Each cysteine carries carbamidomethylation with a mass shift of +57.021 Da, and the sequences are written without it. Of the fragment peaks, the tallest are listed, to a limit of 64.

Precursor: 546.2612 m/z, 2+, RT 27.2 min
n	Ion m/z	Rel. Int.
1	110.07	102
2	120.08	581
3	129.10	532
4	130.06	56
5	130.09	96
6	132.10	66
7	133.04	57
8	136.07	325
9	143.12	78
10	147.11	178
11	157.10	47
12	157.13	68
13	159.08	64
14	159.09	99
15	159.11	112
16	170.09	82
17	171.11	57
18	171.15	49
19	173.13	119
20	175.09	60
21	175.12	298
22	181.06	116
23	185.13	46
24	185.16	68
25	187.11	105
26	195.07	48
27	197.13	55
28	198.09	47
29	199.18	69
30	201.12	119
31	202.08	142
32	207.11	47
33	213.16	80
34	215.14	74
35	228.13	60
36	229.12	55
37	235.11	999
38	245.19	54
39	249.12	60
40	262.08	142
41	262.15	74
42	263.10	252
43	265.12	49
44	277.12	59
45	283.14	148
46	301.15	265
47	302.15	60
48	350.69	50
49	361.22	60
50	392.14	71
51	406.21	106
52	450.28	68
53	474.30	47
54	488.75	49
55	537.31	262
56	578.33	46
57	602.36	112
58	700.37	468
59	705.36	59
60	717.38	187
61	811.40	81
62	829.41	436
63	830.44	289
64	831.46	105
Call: DFEYSFKR
Reliability: confident, 99%
Modified residues: none | Elemental formula: C51H70N12O15 | Calculated monoisotopic mass: 1090.5084 Da | Precursor error: -0.5 ppm | Explained intensity: 47% | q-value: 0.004 | Precursor neutral mass: 1090.508 Da
Explained peaks:
y1 175.12
y3 450.28
y4 537.31
y5 700.37
y5^2 350.69
y6 829.41
y7^2 488.75
b2 263.10
b3 392.14
y6-H2O 811.40
y6-H2O^2 406.21
a2 235.11
FE-CO internal 249.12
FE internal 277.12
imm. F 120.08
imm. Y 136.07

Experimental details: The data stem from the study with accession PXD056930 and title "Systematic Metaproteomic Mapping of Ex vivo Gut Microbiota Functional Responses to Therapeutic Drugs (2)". Recorded for this sample: organism: human gut metagenome; material: feces (ex vivo cultured gut microbiota). The enzyme used for digestion was trypsin. Which instrument and fragmentation? Orbitrap Exploris 480 and HCD.